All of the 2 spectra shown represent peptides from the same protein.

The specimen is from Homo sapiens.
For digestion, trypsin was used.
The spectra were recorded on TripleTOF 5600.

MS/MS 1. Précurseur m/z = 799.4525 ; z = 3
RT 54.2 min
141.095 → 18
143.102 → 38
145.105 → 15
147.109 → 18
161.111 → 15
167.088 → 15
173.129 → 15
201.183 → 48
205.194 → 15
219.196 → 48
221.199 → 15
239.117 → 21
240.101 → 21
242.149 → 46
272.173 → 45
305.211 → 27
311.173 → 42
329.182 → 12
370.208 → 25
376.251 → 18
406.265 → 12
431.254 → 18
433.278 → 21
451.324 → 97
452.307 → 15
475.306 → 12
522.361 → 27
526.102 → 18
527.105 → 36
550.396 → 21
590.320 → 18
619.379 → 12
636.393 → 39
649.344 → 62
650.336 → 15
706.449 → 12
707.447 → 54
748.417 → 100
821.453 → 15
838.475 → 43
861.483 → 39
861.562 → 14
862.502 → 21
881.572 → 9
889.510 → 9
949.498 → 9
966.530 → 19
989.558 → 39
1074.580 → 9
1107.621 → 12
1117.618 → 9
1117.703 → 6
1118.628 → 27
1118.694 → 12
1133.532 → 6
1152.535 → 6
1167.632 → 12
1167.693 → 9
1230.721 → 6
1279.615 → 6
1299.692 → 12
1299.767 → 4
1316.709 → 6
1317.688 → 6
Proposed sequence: (+304.21)-QTDVLQQLSIQMANAK(+304.21)
Confidence in the match: very strong
Identified fragments:
451.32 y1
522.36 y2
636.39 y3
707.45 y4
838.48 y5
966.53 y6
433.28 b1
649.34 b3
748.42 b4
861.48 b5
989.56 b6
1117.62 b7
1230.72 b8
619.38 y3-NH3
821.45 y5-NH3
949.50 y6-NH3
242.15 internal LQ
311.17 internal QLS-H2O
329.18 internal QLS
370.21 internal LQQ
305.21 whole tag

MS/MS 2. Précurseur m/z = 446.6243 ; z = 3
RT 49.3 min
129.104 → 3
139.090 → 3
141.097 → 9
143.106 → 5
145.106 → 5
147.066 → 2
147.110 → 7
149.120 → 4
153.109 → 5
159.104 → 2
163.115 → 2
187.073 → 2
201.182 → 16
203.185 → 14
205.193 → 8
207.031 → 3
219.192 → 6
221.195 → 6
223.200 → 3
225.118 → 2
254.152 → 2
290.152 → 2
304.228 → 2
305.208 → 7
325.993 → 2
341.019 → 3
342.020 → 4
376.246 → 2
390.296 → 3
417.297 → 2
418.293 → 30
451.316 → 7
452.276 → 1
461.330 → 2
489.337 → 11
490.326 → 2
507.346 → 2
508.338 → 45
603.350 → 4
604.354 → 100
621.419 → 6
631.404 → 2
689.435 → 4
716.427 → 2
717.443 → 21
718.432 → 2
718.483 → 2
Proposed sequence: (+304.21)-LADLLGK(+304.21)
Confidence in the match: very strong
Identified fragments:
451.32 y1
508.34 y2
621.42 y3
418.29 b1
489.34 b2
604.35 b3
717.44 b4
490.33 y2-H2O
452.28 y6-NH3^2
390.30 a1
461.33 a2

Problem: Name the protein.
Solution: Cytoplasmic dynein 1 heavy chain 1 (DYNC1H1, Q14204).